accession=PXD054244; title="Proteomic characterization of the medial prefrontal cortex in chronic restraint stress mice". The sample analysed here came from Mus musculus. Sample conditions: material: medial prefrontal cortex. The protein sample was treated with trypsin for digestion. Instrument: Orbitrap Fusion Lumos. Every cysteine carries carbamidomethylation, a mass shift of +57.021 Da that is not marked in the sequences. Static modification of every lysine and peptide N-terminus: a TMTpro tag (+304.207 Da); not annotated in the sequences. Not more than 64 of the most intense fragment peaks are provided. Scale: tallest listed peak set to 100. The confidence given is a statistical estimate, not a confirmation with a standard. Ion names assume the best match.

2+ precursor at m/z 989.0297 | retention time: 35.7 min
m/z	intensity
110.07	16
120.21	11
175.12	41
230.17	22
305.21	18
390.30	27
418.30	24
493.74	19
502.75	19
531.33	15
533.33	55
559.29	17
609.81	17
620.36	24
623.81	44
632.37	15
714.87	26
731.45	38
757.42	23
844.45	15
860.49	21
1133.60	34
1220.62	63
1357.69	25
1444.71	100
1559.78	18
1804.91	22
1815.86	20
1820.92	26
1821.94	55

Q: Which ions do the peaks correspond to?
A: y1+ 175.12; y5+ 531.33; y6+ 632.37; y7+ 731.45; y8+ 860.49; y10+ 1133.60; y11+ 1220.62; y12+ 1357.69; y13+ 1444.71; y14+ 1559.78; b1+ 418.30; b2+ 533.33; b3+ 620.36; b4+ 757.42; b5+ 844.45; b7++ 559.29; b8++ 623.81; b10-H2O++ 714.87; a1+ 390.30; immonium H 110.07; tag ion 305.21

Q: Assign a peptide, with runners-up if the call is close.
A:
1) LDSHSCLEVTAATLR, 0.99

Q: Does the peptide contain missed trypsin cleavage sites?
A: No site was missed.

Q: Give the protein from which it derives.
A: Aminopeptidase B (Rnpep, Q8VCT3), residues 80 to 94.